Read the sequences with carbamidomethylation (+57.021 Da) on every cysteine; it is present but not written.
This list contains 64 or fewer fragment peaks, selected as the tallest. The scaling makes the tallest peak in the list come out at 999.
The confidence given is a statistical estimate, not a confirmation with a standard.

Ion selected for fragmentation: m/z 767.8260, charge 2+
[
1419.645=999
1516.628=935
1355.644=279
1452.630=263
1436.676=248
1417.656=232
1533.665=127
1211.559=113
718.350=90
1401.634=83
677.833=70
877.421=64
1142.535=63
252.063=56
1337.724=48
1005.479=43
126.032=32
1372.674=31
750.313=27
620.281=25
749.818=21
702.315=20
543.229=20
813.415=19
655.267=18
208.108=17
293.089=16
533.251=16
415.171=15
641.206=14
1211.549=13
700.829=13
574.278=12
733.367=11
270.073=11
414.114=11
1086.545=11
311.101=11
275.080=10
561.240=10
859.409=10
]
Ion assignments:
208.11,b2-18
533.25,y5
620.28,y6
641.21,b5-17
655.27,y12^2+
733.37,y7
859.41,y9-18
877.42,y9
1005.48,y10
1142.54,y11
1211.56,y12-98
Potential peptides:
1. QPS[Phospho]HQGSISGM[Oxidation]GPR (90%)
Mods: phosphorylation on S3 and oxidation on M11
Formula: C58H96N21O24PS
Calculated monoisotopic mass: 1533.6395 Da
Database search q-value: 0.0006
Species: Exaiptasia diaphana
Precursor neutral mass: 1533.637 Da
Residues whose order the peaks leave open: Q1-P2, G6-S7, G10-R14

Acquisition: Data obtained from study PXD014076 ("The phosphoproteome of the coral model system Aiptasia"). Sampled organism(s): Exaiptasia diaphana. Sample details: material: whole anemones; extract: TiO2 phosphopeptide enrichment after high pH fractionation. Cleaved with trypsin. The software merged each recognised isotope cluster into one peak at charge 1.